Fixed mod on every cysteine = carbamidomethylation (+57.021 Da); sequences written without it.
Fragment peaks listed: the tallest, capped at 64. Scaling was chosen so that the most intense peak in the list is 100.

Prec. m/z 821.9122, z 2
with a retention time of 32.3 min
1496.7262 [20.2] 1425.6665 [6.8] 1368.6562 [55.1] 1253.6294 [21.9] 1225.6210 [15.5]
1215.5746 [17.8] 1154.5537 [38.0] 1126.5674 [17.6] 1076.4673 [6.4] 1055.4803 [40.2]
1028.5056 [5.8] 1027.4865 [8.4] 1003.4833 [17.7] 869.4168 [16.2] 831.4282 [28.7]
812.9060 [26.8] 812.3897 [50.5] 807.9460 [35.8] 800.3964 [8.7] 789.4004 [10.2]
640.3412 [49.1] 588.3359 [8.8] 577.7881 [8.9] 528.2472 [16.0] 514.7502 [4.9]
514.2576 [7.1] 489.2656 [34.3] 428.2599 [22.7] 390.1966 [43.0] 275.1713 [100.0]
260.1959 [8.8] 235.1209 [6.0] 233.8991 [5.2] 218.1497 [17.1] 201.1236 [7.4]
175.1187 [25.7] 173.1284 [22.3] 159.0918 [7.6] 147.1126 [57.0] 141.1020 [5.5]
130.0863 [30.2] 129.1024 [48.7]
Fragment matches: 147.11 (y1); 218.15 (y2); 275.17 (y3); 390.20 (y4); 489.27 (y5); 588.34 (y6); 831.43 (y8); 1003.48 (y10); 1215.57 (y12); 201.12 (b2); 428.26 (b4); 640.34 (b6); 812.39 (b8); 869.42 (b9); 1055.48 (b10); 528.25 (b10^2+); 1154.55 (b11); 577.79 (b11^2+); 1253.63 (b12); 1368.66 (b13); 1425.67 (b14); 1496.73 (b15); 129.10 (y1-H2O); 130.09 (y1-NH3); 173.13 (a2); 1126.57 (a11); 812.91 (p-H2O^2+); 159.09 (imm W)
Possible identities: {"TVARPDGDGWVVDGAK": 0.99}
Modifications: none
Molecular formula: C71H111N21O24
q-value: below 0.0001
Protein match: Acyl-CoA dehydrogenase (FRAAL3416, Q0RK98)
Organism: Frankia alni
Order taken from the database: T1-V2, A3-R4, P5-D6, G7-D8

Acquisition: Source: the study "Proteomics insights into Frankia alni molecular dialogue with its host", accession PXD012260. Species: Frankia alni ACN14a. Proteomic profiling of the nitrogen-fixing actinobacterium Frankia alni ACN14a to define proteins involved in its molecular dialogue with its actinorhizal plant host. Conditions of this sample: strain: ACN14a. Protease used: trypsin. The data come from Q Exactive.